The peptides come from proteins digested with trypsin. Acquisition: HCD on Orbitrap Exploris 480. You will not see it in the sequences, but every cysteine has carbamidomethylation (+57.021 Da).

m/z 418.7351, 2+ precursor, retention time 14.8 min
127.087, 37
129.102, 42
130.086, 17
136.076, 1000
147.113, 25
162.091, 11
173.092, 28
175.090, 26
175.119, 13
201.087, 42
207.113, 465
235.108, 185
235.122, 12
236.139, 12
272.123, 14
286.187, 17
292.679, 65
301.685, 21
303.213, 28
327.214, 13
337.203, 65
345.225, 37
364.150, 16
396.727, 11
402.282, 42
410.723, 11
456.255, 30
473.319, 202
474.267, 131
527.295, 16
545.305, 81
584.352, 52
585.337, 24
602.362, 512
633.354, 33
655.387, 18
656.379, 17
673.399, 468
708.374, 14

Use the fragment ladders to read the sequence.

The precursor, m/z 418.7351 with charge state 2+, has neutral mass 835.456 Da.

y ladder as read from the C-terminus, with water plus a proton (19.018) as the base:
y1 147.113: +128.095 = K
y2 303.213: +156.100 = R
y3 402.282: +99.069 = V
y4 473.319: +71.037 = A
y5 602.362: +129.043 = E
y6 673.399: +71.037 = A
Intact peptide (MH+) less the final y ion: 163.06 = Y

Beginning at a proton (1.007), read the b ions from the N-terminus:
b2 235.108: +234.101 = a mass that would fit A + Y, or F + S, or H + P
b3 364.150: +129.042 = E

Record: peptide YAEAVRK, matched; mass 835.455 Da, calculated.

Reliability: 99%
Peak labels: 129.102: y1-H2O, 130.086: y1-NH3, 136.076: imm Y, 147.113: y1, 173.092: AE-CO internal, 201.087: AE internal, 207.113: a2, 235.108: b2, 272.123: AEA internal, 286.187: y2-NH3, 292.679: y5-H2O^2, 301.685: y5^2, 303.213: y2, 327.214: AVR internal, 337.203: y6^2, 364.150: b3, 402.282: y3, 456.255: EAVR internal, 473.319: y4, 584.352: y5-H2O, 585.337: y5-NH3, 602.362: y5, 655.387: y6-H2O, 656.379: y6-NH3, 673.399: y6